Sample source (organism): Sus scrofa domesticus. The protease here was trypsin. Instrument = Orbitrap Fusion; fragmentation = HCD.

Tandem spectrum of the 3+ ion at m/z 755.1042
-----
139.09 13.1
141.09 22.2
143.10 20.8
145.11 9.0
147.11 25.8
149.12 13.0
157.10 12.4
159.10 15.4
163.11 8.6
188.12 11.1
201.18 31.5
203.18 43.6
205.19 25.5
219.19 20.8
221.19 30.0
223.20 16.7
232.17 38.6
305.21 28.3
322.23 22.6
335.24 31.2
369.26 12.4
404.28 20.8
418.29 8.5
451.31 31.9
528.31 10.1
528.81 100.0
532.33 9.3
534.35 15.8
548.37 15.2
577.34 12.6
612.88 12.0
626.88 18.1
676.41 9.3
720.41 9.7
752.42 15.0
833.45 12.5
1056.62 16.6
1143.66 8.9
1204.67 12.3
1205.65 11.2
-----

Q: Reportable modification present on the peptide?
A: Yes - an iTRAQ 8-plex tag on the N-terminus, an iTRAQ 8-plex tag on K1, oxidation on M11 and an iTRAQ 8-plex tag on K12.

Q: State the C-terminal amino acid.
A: K (lysine).

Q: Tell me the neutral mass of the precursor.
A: Evaluating 3 × (m/z − 1.00728) gives 2262.291 Da.

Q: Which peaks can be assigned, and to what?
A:
451.31 → y1 +K(+304.21)
369.26 → b1 2+ +(+304.21)-K(+304.21)
1056.62 → b4 +FGD
528.81 → b4 2+
577.34 → b5 2+ +P
626.88 → b6 2+ +V
676.41 → b7 2+ +V
534.35 → y2-CH4SO
720.41 → y4-CH4SO
1143.66 → y8-CH4SO
305.21 → whole tag

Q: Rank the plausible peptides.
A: (+304.21)-K(+304.21)FGDPVVQADM(+15.99)K(+304.21)
How sure: 0.98
Other contenders: none

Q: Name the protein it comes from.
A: Heat shock 70 kDa protein 1B (HSPA1B, Q6S4N2), residues 77 to 88; it is shared, with other genes numbering 9.

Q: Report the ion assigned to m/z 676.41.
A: For m/z 676.41, the assignment is b7 2+: the first 7 residues (KFGDPVV), charge 2+.